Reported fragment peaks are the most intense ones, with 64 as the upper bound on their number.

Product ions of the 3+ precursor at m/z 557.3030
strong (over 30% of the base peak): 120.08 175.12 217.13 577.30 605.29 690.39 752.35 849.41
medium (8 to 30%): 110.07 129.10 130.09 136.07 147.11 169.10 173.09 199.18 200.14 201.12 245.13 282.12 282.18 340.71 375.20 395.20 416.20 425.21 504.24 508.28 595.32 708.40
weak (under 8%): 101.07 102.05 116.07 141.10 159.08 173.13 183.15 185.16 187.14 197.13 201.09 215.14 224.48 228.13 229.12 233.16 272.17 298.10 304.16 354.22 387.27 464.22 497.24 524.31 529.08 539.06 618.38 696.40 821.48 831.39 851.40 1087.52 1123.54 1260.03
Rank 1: GSHILSILPFTEAER (99%)
Mods: none; Chemical formula: C75H120N20O23; Calculated monoisotopic mass: 1668.8835 Da; Precursor error: +2.2 ppm; Cleavages seen: 12 of 14; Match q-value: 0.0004; Source protein: TPR repeat-containing protein DDB_G0287407 (DDB_G0287407, Q54KD0); Residues: 827-841
Peak identities:
| m/z | ion |
|---|---|
| 102.05 | immonium E |
| 110.07 | immonium H |
| 120.08 | immonium F |
| 173.09 | internal-EA-CO |
| 173.13 | internal-LS-CO |
| 175.12 | y_1 |
| 201.09 | internal-EA |
| 201.12 | internal-LS |
| 217.13 | internal-PF-CO |
| 245.13 | internal-PF |
| 282.12 | b_3 |
| 304.16 | y_2 |
| 375.20 | y_3 |
| 395.20 | b_4 |
| 416.20 | y_7-H2O^2 |
| 425.21 | y_7^2 |
| 504.24 | y_4 |
| 508.28 | b_5 |
| 524.31 | b_10-H2O^2 |
| 577.30 | b_6-H2O |
| 595.32 | b_6 |
| 605.29 | y_5 |
| 690.39 | b_7-H2O |
| 708.40 | b_7 |
| 752.35 | y_6 |
| 821.48 | b_8 |
| 831.39 | y_7-H2O |
| 849.41 | y_7 |

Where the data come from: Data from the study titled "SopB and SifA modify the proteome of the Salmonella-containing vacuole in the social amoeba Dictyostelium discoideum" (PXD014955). The study's record names Dictyostelium discoideum and Salmonella enterica subsp. enterica serovar Typhimurium str. 14028S. Sample details: fraction: gel slice 3. For digestion, trypsin was used. Instrument: Q Exactive; fragmentation: HCD.